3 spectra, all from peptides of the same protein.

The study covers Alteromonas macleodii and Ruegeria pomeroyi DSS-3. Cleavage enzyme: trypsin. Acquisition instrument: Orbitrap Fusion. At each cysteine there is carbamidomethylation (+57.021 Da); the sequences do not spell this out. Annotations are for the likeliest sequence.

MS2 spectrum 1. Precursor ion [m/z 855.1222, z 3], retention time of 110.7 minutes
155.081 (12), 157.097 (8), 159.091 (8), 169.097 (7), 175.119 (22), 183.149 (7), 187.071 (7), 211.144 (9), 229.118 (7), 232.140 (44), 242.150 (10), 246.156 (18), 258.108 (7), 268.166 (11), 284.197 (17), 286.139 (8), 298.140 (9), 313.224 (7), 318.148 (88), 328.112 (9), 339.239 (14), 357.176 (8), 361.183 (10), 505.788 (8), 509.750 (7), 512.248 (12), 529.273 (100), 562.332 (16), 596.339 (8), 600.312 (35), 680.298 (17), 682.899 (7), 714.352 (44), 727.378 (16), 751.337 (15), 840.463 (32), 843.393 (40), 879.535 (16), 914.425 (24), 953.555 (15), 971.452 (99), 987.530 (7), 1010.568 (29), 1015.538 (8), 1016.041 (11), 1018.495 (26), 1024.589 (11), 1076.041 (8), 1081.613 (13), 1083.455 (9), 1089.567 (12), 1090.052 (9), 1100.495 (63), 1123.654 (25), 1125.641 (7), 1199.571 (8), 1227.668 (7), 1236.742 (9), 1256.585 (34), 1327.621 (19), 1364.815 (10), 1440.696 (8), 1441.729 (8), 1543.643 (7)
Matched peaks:
- GV internal, 157.097
- AP internal, 169.097
- y1, 175.119
- IP-CO internal, 183.149
- EG internal, 187.071
- IP internal, 211.144
- VE internal, 229.118
- y2, 232.140
- LAG internal, 242.150
- EQ internal, 258.108
- GIP internal, 268.166
- b3, 284.197
- GVE internal, 286.139
- PAE internal, 298.140
- PLK internal, 339.239
- AGVE internal, 357.176
- y3, 361.183
- b9 2+, 505.788
- y5-NH3, 512.248
- y5, 529.273
- b10 2+, 562.332
- PLKEQ internal, 596.339
- y6, 600.312
- b13 2+, 682.899
- y7, 714.352
- PLKEQM internal, 727.378
- y8, 843.393
- b8, 879.535
- y9, 914.425
- y10, 971.452
- b9, 1010.568
- y11, 1100.495
- b10, 1123.654
- y12, 1199.571
- b11, 1236.742
- y13, 1256.585
- y14, 1327.621
- y15, 1440.696
Candidates:
#1 LGIPLKEQMILAGVEGAENAPAEGR (99%)

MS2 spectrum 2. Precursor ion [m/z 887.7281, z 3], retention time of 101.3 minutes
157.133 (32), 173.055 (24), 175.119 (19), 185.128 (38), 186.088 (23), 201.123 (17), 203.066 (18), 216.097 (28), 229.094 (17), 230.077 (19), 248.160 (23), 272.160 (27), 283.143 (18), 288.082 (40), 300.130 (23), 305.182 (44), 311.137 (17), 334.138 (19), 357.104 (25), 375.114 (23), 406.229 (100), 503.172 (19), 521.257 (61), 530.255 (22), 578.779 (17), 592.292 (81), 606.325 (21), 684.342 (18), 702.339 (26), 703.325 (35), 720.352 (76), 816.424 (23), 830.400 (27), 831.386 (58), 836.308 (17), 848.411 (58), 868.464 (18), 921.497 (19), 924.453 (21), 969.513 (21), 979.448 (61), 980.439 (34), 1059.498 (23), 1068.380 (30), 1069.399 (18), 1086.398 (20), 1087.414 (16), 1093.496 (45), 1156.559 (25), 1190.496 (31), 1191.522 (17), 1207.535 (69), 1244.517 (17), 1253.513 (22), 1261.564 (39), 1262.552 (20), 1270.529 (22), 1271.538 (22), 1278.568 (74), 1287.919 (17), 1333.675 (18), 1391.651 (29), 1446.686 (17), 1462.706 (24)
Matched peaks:
- IA-CO internal, 157.133
- b2, 173.055
- IA internal, 185.128
- QG internal, 186.088
- SI internal, 201.123
- DS internal, 203.066
- SQ internal, 216.097
- NN internal, 229.094
- y2, 248.160
- SIA internal, 272.160
- FY-CO internal, 283.143
- b3, 288.082
- ANN internal, 300.130
- y3, 305.182
- FY internal, 311.137
- GEF internal, 334.138
- b4-H2O, 357.104
- b4, 375.114
- y4, 406.229
- b5, 503.172
- y5, 521.257
- y6, 592.292
- y7-H2O, 702.339
- y7-NH3, 703.325
- y7, 720.352
- y8-H2O, 830.400
- y8-NH3, 831.386
- b8, 836.308
- y8, 848.411
- y9, 979.448
- b10-H2O, 1068.380
- b10, 1086.398
- y10, 1093.496
- y11-NH3, 1190.496
- y11, 1207.535
- b12, 1270.529
- b12 13C, 1271.538
- y12, 1278.568
- y13, 1391.651
- y14, 1462.706
Candidates:
#1 GDDSQGEFYSIAIANNMQQADTGTK (99%)

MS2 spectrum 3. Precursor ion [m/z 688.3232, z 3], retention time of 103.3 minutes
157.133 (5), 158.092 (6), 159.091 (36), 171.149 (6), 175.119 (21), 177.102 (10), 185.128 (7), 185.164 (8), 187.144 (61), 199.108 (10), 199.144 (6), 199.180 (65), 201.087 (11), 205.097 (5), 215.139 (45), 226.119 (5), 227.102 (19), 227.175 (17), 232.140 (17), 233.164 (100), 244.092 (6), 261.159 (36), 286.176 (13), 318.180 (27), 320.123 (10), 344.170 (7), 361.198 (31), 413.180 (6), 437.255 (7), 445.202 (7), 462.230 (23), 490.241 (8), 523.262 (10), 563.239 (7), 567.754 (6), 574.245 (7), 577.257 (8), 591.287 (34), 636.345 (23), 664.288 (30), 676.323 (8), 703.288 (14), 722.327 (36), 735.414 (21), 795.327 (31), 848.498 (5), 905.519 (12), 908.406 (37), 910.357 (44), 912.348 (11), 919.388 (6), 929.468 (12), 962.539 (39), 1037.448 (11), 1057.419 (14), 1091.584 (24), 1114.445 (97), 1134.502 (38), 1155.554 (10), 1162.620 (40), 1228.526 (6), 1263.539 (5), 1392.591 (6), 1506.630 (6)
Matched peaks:
- y1-NH3, 158.092
- immonium W, 159.091
- y1, 175.119
- a2, 199.180
- b2, 227.175
- y2-NH3, 344.170
- y2, 361.198
- PEW internal, 413.180
- SDKN internal, 445.202
- y3, 490.241
- y8 2+, 567.754
- y4, 591.287
- y5, 722.327
- y6, 908.406
- y7, 1037.448
- y8, 1134.502
- b10, 1155.554
- y9, 1263.539
- y10, 1392.591
- y11, 1506.630
Candidates:
#1 LISDKNEEPEWMTEWR (99%)
Looks chimeric with: FLGFDMSDTEGR, charge 2, m/z 687.80; its peaks: y2 232.140, b2 261.159, b3 318.180, y4 462.230, y5 577.257, y6 664.288, y7 795.327, y8 910.357, y9 1057.419, y10 1114.445

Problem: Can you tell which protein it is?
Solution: FeS assembly protein SufB (sufB, Q5LRV0, Ruegeria pomeroyi).

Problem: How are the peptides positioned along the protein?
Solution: LISDKNEEPEWMTEWR (51-66), LGIPLKEQMILAGVEGAENAPAEGR (124-148), GDDSQGEFYSIAIANNMQQADTGTK (347-371).

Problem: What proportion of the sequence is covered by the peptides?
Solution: They cover 66 of 506 residues (13%).